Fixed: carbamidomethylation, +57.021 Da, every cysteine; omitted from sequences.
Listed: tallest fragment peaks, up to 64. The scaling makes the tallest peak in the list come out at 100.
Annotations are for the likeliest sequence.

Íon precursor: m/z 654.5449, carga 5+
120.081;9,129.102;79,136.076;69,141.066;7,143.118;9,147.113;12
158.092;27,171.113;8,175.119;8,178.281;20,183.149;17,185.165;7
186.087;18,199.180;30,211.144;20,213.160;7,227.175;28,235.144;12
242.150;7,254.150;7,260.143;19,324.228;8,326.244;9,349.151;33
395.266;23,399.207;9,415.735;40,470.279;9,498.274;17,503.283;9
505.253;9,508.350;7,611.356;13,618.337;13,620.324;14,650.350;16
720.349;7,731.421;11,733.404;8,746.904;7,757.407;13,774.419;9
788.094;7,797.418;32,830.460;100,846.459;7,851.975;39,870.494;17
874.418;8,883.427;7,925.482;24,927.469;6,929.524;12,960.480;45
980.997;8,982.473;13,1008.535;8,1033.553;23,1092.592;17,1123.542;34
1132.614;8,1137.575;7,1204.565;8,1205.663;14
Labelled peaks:
- y1, 147.11
- y7, 874.42
- y16(2+), 925.48
- y21(3+), 788.09
- y25(3+), 927.47
- b2, 227.18
- b3, 326.24
- y1-H2O, 129.10
- y17-NH3(2+), 981.00
- a2, 199.18
- imm. Y, 136.08
Possible sequences: {"LLVYDTSDGTLLQPLKGHKDTVYCVAYAK": 0.90}
Modified residues: only the fixed ones
Elemental formula: C148H234N36O45S
Mass error: +1.0 ppm
Explained intensity: 24%
Backbone bonds with an ion: 7 of 28
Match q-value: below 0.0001
Measured neutral mass: 3267.688 Da
Order taken from the database: D5-D8, G9-Q13, P14-V22, Y23-A28

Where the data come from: Sample source (organism): Mus musculus. Conditions of this sample: material: chromatoid body from testis; genotype: control (Smg6 floxed, Ngn3-Cre negative); extract: DDX4 immunoprecipitation (chromatoid body isolation). Cleaved with trypsin. The fragmentation method was HCD, and the measurements were made on LTQ Orbitrap Elite.